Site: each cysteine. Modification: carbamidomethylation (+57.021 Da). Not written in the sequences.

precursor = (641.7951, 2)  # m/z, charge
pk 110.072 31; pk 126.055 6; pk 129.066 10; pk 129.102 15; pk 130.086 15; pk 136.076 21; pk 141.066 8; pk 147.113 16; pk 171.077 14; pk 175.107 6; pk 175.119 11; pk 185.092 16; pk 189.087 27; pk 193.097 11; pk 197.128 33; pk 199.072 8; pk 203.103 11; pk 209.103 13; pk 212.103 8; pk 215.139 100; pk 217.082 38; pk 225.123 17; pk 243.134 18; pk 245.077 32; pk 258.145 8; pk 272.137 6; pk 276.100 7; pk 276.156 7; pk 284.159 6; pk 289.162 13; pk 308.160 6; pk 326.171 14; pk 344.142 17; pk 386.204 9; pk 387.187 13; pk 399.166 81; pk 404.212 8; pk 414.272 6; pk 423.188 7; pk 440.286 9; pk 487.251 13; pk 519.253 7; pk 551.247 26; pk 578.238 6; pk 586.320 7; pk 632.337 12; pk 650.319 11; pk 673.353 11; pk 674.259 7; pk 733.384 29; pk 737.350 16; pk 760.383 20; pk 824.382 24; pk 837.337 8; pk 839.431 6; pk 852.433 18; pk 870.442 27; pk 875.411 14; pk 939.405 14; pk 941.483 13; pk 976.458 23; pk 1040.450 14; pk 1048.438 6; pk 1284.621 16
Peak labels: y1 at 147.113, y2 at 276.156, y3 at 404.212, y4 at 551.247, y5 at 650.319, y6 at 737.350, y7 at 824.382, y8 at 939.405, y9 at 1040.450, b2 at 243.134, y1-H2O at 129.102, y1-NH3 at 130.086, y2-H2O at 258.145, y3-H2O at 386.204, y3-NH3 at 387.187, y4-CH4SO at 487.251, y5-CH4SO at 586.320, y6-CH4SO at 673.353, y7-CH4SO at 760.383, y8-CH4SO at 875.411, y9-CH4SO at 976.458, b2-H2O at 225.123, b3-H2O at 326.171, a2 at 215.139
ID: ELTDSSVM(+15.99)QEK (confidence 99%)
Formula: C51H87N13O23S
Backbone bonds with an ion: 9 of 10
Residues whose order the peaks leave open: E1-L2

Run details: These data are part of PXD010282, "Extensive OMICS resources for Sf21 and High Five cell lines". Species in the dataset: Spodoptera frugiperda and Trichoplusia ni. The sample: strain: Sf21; material: cells; extract: tryptic peptides, high pH reversed-phase prefractionated; method: MaxQuant Andromeda peak list, HCD FTMS. Enzyme used for proteolysis: trypsin. Peaks come from MaxQuant's processed lists, in which most multiply charged fragments are given as 1+.